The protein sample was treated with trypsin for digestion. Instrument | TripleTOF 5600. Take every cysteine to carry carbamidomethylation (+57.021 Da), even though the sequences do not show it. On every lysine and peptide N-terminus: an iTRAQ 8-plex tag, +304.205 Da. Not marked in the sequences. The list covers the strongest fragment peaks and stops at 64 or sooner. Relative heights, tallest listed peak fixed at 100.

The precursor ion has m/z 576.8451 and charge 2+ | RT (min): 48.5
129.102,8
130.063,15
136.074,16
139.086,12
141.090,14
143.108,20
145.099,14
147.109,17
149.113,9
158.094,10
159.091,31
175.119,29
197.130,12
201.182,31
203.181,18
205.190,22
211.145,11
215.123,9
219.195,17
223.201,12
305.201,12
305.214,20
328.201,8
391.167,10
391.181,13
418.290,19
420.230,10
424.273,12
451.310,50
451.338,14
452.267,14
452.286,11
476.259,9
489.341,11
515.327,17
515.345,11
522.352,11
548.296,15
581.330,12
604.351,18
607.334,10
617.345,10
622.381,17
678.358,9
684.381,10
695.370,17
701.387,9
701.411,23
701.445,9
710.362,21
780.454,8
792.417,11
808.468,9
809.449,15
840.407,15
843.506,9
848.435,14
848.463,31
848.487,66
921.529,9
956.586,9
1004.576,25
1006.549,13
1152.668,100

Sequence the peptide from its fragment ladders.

A neutral mass of 1151.676 Da follows from the precursor at m/z 576.8451 with charge 2+.

The y ions, taken from the C-terminus, build up from water plus a proton (19.018):
y1 175.119: +156.101 = R
y? 515.327: +340.208 = an unassigned stretch
y? 701.411: +186.084 = W
Final y -> MH+: 451.27 = F with the terminal +304.21

b series, N-terminal residue first, counted from a proton (1.007):
b1 452.286: +451.279 = F with the terminal +304.21
b3 695.370: +243.084 = a mass that would fit D + Q, or E + N, or G + W
b4 808.468: +113.098 = L/I
Final b -> MH+ less water: 326.20 = an unassigned stretch

Joining the ladders at b 695.370 and y 515.327: 57.01 = G
Joining the ladders at b 808.468 and y 175.119: 170.10 = a mass that would fit A + V, or G + L/I

From these steps alone: FWGL[170.10 Da]R. I and L are not distinguished.

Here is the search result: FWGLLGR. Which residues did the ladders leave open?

The gap of 170.10 is LG, calculated 170.106.
Total: 1151.676 Da calculated, 1151.676 Da from the precursor.

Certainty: secure
Explained peaks: y1+ 175.119, y5+ 515.327, y6+ 701.411, b1+ 452.286, b3+ 695.370, b4+ 808.468, y1-NH3+ 158.094, y3-NH3+ 328.201, y6-NH3+ 684.381, immonium W 159.091, intact tag 305.214